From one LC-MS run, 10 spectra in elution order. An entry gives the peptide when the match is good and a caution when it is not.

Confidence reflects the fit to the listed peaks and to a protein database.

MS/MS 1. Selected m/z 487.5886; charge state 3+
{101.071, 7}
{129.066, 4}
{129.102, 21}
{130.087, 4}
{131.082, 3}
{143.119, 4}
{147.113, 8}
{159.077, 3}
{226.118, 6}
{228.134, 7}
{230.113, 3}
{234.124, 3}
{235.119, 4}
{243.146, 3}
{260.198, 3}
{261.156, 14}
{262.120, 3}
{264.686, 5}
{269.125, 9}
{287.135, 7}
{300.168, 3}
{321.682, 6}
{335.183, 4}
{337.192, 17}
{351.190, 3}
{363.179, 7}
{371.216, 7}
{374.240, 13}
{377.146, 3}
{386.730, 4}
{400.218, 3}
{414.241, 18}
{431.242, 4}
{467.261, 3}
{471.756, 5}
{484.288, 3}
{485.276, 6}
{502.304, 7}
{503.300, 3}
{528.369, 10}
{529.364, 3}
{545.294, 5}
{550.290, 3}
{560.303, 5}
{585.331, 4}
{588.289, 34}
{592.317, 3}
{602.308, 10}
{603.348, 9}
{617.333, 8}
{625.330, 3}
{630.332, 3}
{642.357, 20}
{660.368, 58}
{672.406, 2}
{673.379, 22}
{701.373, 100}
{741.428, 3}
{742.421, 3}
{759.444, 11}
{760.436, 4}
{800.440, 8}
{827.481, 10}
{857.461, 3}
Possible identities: {"SGINFDPSDPRKK": "fairly confident, 90%"}
Modifications: none
Source protein: Glu/Leu/Phe/Val dehydrogenase (Celly_2037, F0RDU8)
Neutral mass: 1459.744 Da
Order not fixed by the main ion series: S1-I3, P7-D9, P10-K12
Marked peaks: 129.102: y1-H2O; 130.087: y1-NH3; 147.113: y1; 264.686: y4^2; 414.241: y7^2; 471.756: y8^2; 528.369: y4; 545.294: y9^2; 602.308: y10^2; 827.481: y7

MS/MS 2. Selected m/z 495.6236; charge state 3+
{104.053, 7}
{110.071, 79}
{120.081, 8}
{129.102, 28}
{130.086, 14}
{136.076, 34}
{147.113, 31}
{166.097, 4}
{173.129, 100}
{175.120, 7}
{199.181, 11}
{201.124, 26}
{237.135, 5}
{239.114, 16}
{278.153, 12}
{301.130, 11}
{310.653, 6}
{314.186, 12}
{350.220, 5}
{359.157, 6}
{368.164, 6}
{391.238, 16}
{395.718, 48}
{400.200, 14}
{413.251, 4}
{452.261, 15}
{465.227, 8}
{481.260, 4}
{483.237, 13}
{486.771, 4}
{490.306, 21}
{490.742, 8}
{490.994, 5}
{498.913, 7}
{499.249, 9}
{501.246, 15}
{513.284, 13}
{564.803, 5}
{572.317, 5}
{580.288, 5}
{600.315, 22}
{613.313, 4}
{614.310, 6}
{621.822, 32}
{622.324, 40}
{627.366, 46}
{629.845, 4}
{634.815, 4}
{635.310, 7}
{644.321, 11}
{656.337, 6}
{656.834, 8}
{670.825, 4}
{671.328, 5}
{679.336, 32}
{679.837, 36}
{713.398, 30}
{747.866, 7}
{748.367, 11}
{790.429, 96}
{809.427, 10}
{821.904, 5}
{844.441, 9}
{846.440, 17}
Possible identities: {"LIGVKQPELMTQK": "fairly confident, 90%"}
Modifications: none
Source protein: 2,3-bisphosphoglycerate-independent phosphoglycerate mutase (gpmI, F0RAR1)
Neutral mass: 1483.849 Da
Order not fixed by the main ion series: G3-Q6, P7-Q12
Marked peaks: 104.053: Imm-M; 129.102: y1-H2O; 130.086: y1-NH3; 147.113: y1; 199.181: a2; 629.845: y11^2; 846.440: y7
Probable co-eluting peptide: SLYHVLMK [z=2] - 201.124: b2; 278.153: y2; 391.238: y3; 490.306: y4; 501.246: b4; 600.315: b5; 627.366: y5; 713.398: b6; 790.429: y6; 844.441: b7

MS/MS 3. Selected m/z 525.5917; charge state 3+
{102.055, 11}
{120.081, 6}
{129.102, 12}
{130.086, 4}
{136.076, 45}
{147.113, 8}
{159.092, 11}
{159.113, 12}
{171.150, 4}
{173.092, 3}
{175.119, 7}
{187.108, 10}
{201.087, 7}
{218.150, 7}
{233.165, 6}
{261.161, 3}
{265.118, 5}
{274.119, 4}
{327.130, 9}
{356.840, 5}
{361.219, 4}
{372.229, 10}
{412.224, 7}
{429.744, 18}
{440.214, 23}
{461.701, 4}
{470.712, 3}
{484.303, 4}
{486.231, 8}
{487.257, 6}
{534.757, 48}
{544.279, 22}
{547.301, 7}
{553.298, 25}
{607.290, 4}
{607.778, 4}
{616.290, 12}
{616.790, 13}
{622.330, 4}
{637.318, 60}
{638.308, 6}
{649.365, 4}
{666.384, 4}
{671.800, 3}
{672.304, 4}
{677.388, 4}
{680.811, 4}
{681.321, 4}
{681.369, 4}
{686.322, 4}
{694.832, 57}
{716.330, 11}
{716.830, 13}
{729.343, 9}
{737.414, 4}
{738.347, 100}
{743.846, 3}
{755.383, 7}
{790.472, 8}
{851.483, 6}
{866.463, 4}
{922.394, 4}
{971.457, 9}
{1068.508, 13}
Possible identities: {"VSDWNDDEIGRIR": "confident, 99%"}
Modifications: none
Source protein: Small ribosomal subunit protein uS13 (rpsM, F0RF15)
Neutral mass: 1573.753 Da
Order not fixed by the main ion series: E8-I12
Marked peaks: 102.055: Imm-E; 159.092: Imm-W; 159.113: a2; 175.119: y1; 187.108: b2; 372.229: y6^2; 429.744: y7^2; 484.303: y4-NH3; 487.257: y8^2; 544.279: y9^2; 637.318: y10^2; 686.322: y11-NH3^2; 694.832: y11^2; 729.343: y12-H2O^2; 738.347: y12^2

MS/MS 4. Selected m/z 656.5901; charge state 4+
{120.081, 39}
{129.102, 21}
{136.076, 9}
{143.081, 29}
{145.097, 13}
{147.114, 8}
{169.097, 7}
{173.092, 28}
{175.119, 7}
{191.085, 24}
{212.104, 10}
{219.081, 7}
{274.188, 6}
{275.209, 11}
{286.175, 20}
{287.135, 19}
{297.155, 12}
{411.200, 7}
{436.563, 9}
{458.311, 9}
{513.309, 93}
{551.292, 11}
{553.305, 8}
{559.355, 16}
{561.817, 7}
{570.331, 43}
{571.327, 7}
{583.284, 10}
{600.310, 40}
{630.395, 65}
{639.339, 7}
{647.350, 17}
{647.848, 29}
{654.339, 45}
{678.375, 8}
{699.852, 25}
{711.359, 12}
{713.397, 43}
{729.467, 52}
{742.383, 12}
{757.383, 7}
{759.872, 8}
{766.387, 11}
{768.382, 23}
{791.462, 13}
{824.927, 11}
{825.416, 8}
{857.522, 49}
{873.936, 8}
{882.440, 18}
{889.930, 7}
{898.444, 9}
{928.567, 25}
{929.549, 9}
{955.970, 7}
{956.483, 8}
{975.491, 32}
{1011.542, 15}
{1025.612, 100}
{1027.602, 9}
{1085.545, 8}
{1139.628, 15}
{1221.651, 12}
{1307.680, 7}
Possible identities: {"NRISEIFDINNPALQNNEEHKK": "fairly confident, 90%"}
Modifications: none
Source protein: fumarylacetoacetase (Celly_2655, F0R9X7)
Neutral mass: 2622.331 Da
Order not fixed by the main ion series: N1-E5, P12-Q15, N16-H20
Marked peaks: 120.081: Imm-F; 129.102: y1-H2O; 147.114: y1; 275.209: y2; 436.563: y11^3; 583.284: b5-NH3; 600.310: b5; 654.339: y11^2; 711.359: y12^2; 713.397: b6; 759.872: y13-NH3^2; 766.387: y6-H2O; 768.382: y13^2; 824.927: y14^2; 873.936: y15-NH3^2; 882.440: y15^2; 898.444: y7; 955.970: y16^2; 975.491: b8; 1307.680: y11
Probable co-eluting peptide: TANPAQVATAIVR [z=2] - 173.092: b2; 175.119: y1; 274.188: y2; 287.135: b3; 458.311: y4; 559.355: y5; 630.395: y6; 729.467: y7; 857.522: y8; 1025.612: y10

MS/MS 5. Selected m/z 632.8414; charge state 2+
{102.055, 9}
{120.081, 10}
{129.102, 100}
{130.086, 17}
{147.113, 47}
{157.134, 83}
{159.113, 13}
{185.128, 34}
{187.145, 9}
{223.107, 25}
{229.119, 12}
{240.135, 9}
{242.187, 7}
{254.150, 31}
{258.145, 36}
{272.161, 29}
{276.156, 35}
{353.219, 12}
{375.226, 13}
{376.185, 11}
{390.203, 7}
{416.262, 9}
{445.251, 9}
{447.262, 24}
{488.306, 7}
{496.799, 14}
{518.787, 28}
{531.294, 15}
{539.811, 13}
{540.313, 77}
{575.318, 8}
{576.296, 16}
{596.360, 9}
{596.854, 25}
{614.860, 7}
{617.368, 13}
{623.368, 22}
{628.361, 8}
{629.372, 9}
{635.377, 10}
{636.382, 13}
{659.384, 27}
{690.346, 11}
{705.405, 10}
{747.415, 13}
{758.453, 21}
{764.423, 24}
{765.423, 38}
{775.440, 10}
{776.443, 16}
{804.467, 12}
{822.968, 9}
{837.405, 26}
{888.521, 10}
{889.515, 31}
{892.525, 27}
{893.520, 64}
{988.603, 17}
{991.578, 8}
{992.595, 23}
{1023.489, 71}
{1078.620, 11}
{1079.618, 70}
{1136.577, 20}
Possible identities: {"KIWFDDVVSR": "fairly confident, 90%", "LDFMVKDALGR": "doubtful, 5%"}
The fragments do not clearly separate these candidates.
Modifications: none
Source protein: DNA topoisomerase (ATP-hydrolyzing) (Celly_2984, F0RCR9)
Neutral mass: 1263.668 Da
Order not fixed by the main ion series: D6-R10
Marked peaks, assuming the first: 120.081: Imm-F; 242.187: b2; 575.318: y5; 690.346: y6; 837.405: y7; 1023.489: y8; 1136.577: y9
Probable co-eluting peptide: ALSVKEFLVEK [z=2] - 147.113: y1; 185.128: b2; 272.161: b3; 276.156: y2; 375.226: y3; 635.377: y5; 764.423: y6; 775.440: b7; 888.521: b8; 1078.620: y9

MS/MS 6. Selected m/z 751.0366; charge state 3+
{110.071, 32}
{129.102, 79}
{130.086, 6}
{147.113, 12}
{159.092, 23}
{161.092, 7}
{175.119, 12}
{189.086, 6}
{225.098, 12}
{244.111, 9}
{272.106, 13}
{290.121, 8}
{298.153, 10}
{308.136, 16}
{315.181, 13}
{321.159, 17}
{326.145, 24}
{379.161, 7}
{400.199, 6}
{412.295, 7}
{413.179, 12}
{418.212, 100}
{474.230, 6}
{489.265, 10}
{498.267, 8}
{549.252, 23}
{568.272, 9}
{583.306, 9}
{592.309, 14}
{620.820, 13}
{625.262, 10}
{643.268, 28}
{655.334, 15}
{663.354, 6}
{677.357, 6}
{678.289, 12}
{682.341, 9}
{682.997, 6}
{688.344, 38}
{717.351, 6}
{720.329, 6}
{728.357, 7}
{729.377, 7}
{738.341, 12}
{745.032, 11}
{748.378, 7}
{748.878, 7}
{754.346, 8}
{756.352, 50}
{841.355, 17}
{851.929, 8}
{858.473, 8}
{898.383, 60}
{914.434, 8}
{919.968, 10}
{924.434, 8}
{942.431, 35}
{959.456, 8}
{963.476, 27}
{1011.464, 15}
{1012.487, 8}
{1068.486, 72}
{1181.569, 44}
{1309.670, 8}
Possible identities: {"TSHSTEIWKLGLGYEMPC[+71.0371]K": "fairly confident, 90%"}
Source protein: Pyruvate dehydrogenase E1 component subunit alpha (pdhA, F0REB7)
Neutral mass: 2250.088 Da
Marked peaks: 110.071: Imm-H; 129.102: y1-H2O; 130.086: y1-NH3; 147.113: y1; 159.092: Imm-W; 161.092: a2; 189.086: b2; 225.098: internal SH; 244.111: internal PC[+71.0371]-CO; 272.106: internal PC[+71.0371]; 298.153: a3; 308.136: b3-H2O; 315.181: internal WK; 321.159: y2; 326.145: b3; 400.199: y3-H2O; 413.179: b4; 418.212: y3; 549.252: y4; 583.306: b10-H2O^2; 592.309: b10^2; 620.820: b11^2; 625.262: b6-H2O; 643.268: b6; 655.334: y11^2; 677.357: b12^2; 678.289: y5; 688.344: y17^3; 717.351: y18^3; 728.357: a7; 738.341: b7-H2O; 745.032: precursor-H2O^3; 748.378: y12^2; 748.878: y12^2 M+1; 756.352: b7; 841.355: y6; 851.929: b15^2; 898.383: y7; 914.434: a8; 919.968: y15^2; 942.431: b8; 963.476: y16^2; 1011.464: y8; 1068.486: y9; 1181.569: y10; 1309.670: y11

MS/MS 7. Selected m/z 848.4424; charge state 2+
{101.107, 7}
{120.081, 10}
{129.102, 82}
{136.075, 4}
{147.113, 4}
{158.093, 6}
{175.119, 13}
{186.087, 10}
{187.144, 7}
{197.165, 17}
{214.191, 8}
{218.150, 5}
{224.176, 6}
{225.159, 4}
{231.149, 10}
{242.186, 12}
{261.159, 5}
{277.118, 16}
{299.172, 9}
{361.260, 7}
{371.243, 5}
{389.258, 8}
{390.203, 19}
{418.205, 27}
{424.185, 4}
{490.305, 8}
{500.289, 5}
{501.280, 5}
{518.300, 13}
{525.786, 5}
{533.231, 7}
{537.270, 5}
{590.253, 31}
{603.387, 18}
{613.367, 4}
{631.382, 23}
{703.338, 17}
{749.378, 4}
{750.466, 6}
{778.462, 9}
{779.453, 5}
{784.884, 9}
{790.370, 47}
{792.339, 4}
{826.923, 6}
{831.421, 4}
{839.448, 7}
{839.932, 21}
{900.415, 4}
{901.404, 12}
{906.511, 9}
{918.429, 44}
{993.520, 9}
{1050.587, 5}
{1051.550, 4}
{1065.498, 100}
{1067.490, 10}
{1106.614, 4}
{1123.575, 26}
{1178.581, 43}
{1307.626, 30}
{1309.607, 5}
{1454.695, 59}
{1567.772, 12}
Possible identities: {"KIFEIFQSIGDNER": "confident, 99%"}
Modifications: none
Source protein: histidine kinase (Celly_1239, F0RGN8)
Neutral mass: 1694.870 Da
Order not fixed by the main ion series: N12-E13
Marked peaks: 101.107: a1; 120.081: Imm-F; 158.093: y1-NH3; 175.119: y1; 214.191: a2; 224.176: b2-H2O; 225.159: b2-NH3; 242.186: b2; 261.159: internal IF; 277.118: internal FE; 361.260: a3; 371.243: b3-H2O; 389.258: b3; 390.203: internal IFE; 418.205: y3; 490.305: a4; 500.289: b4-H2O; 518.300: b4; 533.231: y4; 537.270: internal FEIF; 590.253: y5; 603.387: a5; 613.367: b5-H2O; 631.382: b5; 703.338: y6; 790.370: y7; 839.932: precursor-NH3^2; 900.415: y8-H2O; 901.404: y8-NH3; 906.511: b7; 918.429: y8; 1065.498: y9; 1178.581: y10; 1307.626: y11; 1454.695: y12; 1567.772: y13

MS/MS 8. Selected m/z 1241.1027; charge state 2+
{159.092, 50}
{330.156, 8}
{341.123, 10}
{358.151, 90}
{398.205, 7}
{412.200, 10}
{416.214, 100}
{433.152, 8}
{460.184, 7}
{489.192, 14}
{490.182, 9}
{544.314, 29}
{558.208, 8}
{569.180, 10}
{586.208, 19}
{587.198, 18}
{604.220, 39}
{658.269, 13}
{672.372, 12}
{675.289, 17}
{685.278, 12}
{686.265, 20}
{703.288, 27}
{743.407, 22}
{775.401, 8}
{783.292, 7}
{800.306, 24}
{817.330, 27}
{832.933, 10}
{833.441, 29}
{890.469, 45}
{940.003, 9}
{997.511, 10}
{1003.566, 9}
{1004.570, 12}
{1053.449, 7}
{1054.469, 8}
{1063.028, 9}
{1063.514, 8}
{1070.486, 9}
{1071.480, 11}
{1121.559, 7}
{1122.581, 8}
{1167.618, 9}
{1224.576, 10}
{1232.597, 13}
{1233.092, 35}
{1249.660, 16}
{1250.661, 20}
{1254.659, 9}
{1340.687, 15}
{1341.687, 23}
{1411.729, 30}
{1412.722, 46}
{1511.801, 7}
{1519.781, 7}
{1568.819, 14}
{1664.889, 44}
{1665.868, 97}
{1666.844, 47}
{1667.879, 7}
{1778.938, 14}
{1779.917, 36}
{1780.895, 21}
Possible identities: {"NGWMDVNPGVASSYIFAQKPGDK": "confident, 99%"}
Modifications: none
Source protein: Na(+)-translocating NADH-quinone reductase subunit F (nqrF, F0RB60)
Neutral mass: 2480.191 Da
Order not fixed by the main ion series: N1-W3, P8-V10, S12-Y14, P20-K23
Marked peaks: 159.092: Imm-W; 330.156: a3; 341.123: b3-NH3; 358.151: b3; 398.205: y4-H2O; 416.214: y4; 433.152: internal WMD; 460.184: internal MDVN; 489.192: b4; 544.314: y5; 586.208: b5-H2O; 587.198: b5-NH3; 604.220: b5; 672.372: y6; 675.289: a6; 685.278: b6-H2O; 686.265: b6-NH3; 703.288: b6; 743.407: y7; 775.401: y15-H2O^2; 800.306: b7-NH3; 817.330: b7; 832.933: y16^2; 890.469: y8; 1003.566: y9; 1053.449: b10-NH3; 1070.486: b10; 1071.480: b10 M+1; 1232.597: precursor-NH3^2; 1233.092: precursor-NH3^2 M+1; 1340.687: y12; 1341.687: y12 M+1; 1411.729: y13; 1412.722: y13 M+1; 1664.889: y16; 1778.938: y17

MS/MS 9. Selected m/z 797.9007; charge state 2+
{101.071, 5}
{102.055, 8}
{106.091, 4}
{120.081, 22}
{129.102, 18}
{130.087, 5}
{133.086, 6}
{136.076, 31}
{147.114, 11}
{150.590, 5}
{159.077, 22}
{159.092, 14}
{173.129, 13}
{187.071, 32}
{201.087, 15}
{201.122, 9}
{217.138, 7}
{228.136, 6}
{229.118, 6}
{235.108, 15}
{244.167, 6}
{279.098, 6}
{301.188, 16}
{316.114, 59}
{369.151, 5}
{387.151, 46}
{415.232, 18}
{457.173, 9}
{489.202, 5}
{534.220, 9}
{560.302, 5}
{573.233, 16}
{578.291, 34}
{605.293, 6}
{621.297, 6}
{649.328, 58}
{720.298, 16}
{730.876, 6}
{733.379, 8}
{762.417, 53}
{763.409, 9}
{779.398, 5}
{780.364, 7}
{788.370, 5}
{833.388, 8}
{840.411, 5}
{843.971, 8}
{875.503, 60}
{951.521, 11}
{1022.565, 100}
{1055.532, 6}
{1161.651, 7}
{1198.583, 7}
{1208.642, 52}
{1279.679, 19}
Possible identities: {"DAEAWFLLAYNGPK": "confident, 99%"}
Modifications: none
Source protein: GTP cyclohydrolase (Celly_2723, F0RAH7)
Neutral mass: 1593.787 Da
Order not fixed by the main ion series: D1-A2
Marked peaks: 102.055: Imm-E; 120.081: Imm-F; 129.102: y1-H2O; 130.087: y1-NH3; 136.076: Imm-Y; 147.114: y1; 159.077: a2; 159.092: Imm-W; 187.071: b2; 201.087: internal AE; 235.108: internal AY; 244.167: y2; 301.188: y3; 316.114: b3; 387.151: b4; 415.232: y4; 573.233: b5; 578.291: y5; 649.328: y6; 720.298: b6; 762.417: y7; 833.388: b7; 875.503: y8; 1022.565: y9; 1208.642: y10; 1279.679: y11

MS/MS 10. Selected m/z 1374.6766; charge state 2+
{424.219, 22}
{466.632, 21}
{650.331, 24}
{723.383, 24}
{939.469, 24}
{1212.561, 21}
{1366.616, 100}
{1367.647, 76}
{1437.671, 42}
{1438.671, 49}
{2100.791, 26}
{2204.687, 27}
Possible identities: {"M[Oxidation]LLFESFTGGLVAPESDTNLWNYK": "tentative, 60%"}
Neutral mass: 2747.339 Da
Marked peaks: 424.219: y3; 650.331: b5; 723.383: y5; 1366.616: y11; 1437.671: y12; 1438.671: y12 M+1

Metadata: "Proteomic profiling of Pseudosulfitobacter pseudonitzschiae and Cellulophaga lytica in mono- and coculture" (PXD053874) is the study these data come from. Species in the dataset: Cellulophaga lytica and Pseudosulfitobacter pseudonitzschiae. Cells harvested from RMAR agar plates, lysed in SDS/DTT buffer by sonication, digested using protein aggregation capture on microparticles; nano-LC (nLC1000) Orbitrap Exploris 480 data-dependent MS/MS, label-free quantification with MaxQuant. The sample: material: cells from agar colonies; medium: RMAR agar (1.2% agar). Proteolysis was carried out with trypsin. The fragmentation method was HCD, and the measurements were made on Orbitrap Exploris 480.